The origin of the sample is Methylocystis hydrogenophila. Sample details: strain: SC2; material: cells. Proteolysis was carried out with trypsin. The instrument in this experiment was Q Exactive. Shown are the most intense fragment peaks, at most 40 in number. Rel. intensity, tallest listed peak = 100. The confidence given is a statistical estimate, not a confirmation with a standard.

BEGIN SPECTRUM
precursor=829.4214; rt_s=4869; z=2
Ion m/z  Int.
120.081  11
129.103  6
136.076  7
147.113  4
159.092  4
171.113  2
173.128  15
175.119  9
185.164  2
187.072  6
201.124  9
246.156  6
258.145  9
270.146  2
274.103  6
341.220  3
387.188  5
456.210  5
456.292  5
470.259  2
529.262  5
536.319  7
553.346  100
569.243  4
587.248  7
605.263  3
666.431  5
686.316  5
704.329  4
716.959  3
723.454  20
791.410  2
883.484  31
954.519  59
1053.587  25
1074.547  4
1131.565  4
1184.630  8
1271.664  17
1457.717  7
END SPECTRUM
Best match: SLGESMVAC(+57.02)GIPPLAR, 99%
Formula: C70H120N20O22S2
Mass error: -2.7 ppm
Bond coverage: 13 of 15
Measured neutral mass: 1656.828 Da
Order not shown by the fragments: S1-L2, P13-L14
Labelled peaks: LG internal = 171.11 | a2 = 173.13 | y1 = 175.12 | GE internal = 187.07 | b2 = 201.12 | y2 = 246.16 | b3 = 258.15 | GES internal = 274.10 | b4 = 387.19 | b5-H2O = 456.21 | y4 = 456.29 | y5-NH3 = 536.32 | y5 = 553.35 | b6-H2O = 587.25 | b6 = 605.26 | y6 = 666.43 | b7-H2O = 686.32 | b7 = 704.33 | y7 = 723.45 | y8 = 883.48 | y9 = 954.52 | y10 = 1053.59 | y11 = 1184.63 | y12 = 1271.66 | y14 = 1457.72